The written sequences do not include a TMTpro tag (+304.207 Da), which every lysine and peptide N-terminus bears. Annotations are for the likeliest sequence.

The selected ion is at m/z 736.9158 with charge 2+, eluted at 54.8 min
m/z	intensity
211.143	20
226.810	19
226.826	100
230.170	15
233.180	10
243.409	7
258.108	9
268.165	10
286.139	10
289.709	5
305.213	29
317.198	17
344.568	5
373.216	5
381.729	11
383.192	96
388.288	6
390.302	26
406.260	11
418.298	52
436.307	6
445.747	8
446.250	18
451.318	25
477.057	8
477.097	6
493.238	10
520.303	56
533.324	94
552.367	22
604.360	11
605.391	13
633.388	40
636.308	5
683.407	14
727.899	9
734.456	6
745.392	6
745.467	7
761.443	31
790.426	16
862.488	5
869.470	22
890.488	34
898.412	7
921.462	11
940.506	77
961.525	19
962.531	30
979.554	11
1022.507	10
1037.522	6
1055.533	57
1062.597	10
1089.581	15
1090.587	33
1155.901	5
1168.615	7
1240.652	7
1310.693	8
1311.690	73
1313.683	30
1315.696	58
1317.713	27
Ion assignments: 451.318 y1 +K, 552.367 y2 +T, 683.407 y3 +M, 869.470 y5 +GE, 940.506 y6 +A, 1055.533 y7 +N(deam), 418.298 b1 +I, 533.324 b2 +N(deam), 604.360 b3 +A, 790.426 b5 +GE, 921.462 b6 +M, 1022.507 b7 +T, 1037.522 y7-18, 390.302 a1, 258.108 int(AGE), 305.213 cleaved tag
Ranked matches: {"IN(deam)AGEMTK": "firm"}
Formula: C51[13C]14H111N11[15N]4O20S
Matched intensity: 33%
Protein match: Uncharacterized protein (Bd1072, Q6MP00)
Position in protein: 21-28
Neutral mass: 1471.817 Da

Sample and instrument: Proteins were cut into peptides with trypsin. Recorded on Orbitrap Fusion Lumos.